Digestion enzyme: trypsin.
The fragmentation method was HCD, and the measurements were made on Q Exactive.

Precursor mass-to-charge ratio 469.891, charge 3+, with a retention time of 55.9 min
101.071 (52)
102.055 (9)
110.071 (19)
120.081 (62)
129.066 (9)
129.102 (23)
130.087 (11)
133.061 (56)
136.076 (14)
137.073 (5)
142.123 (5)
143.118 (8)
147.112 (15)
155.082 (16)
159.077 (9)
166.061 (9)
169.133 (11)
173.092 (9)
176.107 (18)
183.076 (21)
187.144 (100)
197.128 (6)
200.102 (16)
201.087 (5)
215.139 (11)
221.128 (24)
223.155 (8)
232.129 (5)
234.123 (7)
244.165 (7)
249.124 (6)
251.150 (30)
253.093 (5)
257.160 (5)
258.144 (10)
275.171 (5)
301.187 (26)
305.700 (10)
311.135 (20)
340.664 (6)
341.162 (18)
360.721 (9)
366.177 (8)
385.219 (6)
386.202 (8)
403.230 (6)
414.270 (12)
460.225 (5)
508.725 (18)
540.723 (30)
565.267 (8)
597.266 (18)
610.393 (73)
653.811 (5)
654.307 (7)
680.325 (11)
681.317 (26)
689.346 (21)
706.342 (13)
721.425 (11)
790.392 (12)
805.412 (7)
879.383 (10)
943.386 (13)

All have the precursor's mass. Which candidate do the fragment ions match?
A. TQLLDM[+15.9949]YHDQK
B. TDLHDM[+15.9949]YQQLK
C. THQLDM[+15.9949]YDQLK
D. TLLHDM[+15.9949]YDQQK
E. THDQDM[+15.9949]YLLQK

Result: D, TLLHDM[+15.9949]YDQQK.

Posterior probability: 99%
Fragment matches:
- y1, 147.112
- y2, 275.171
- y3, 403.230
- y5, 681.317
- y5^2, 341.162
- y7, 943.386
- y8^2, 540.723
- y9^2, 597.266
- y10^2, 653.811
- b2, 215.139
- y1-18, 129.102
- y1-17, 130.087
- y2-18, 257.160
- y2-17, 258.144
- y3-18, 385.219
- y3-17, 386.202
- y7-64, 879.383
- y8-64^2, 508.725
- y9-64^2, 565.267
- b2-18, 197.128
- a2, 187.144
- internal LHD, 366.177
- imm. Q, 101.071
- imm. H, 110.071
- imm. Y, 136.076